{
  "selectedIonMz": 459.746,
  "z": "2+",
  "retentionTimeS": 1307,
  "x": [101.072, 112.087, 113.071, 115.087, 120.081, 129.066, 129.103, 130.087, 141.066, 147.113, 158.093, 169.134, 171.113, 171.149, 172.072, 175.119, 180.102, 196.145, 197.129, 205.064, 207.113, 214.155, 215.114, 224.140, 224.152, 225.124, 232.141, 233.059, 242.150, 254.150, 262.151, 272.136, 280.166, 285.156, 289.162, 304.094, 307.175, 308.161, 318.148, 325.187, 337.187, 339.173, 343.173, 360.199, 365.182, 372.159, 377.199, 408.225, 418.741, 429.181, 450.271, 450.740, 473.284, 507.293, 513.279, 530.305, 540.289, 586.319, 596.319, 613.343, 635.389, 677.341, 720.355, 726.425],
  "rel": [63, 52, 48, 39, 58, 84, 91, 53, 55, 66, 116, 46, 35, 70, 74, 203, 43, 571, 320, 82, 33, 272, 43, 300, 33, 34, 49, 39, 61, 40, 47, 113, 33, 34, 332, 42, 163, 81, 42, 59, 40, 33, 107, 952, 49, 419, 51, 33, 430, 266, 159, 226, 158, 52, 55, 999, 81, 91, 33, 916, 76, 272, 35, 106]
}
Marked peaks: y1 +R (175.119); y2 +G (232.141); y3 +G (289.162); y4 +A (360.199); y5 +L (473.284); y6 +G (530.305); y7 +M[Oxidation] (677.341); y7++ (339.173); b2 +QL (242.150); y1-NH3 (158.093); y2-NH3 (215.114); y3-NH3 (272.136); y4-NH3 (343.173); y6-NH3 (513.279); y7-CH4SO (613.343); y7-CH4SO++ (307.175); y8-CH4SO (726.425); b2-H2O (224.140); b2-NH3 (225.124); b3-CH4SO (325.187); b3-NH3 (372.159); b4-NH3 (429.181); a1 (101.072); a2 (214.155); precursor-H2O++ (450.740); internal-AG (129.066); internal-GL (171.113); internal-M[Oxidation]G (205.064); internal-LM[Oxidation]G (318.148); imm(R-NH3) (112.087)
Suggested sequence: QLM[Oxidation]GLAGGR
Posterior probability: 0.99
Modified residues: oxidation on M3
Calculated monoisotopic mass: 917.4753 Da
Explained intensity: 68%
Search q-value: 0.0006
Taxon: Homo sapiens
Precursor neutral mass: 917.477 Da
Residues whose order the peaks leave open: Q1-L2

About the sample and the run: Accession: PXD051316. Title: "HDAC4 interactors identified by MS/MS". Species of origin: Homo sapiens. The peptides come from proteins digested with trypsin. Method used for fragmentation: HCD.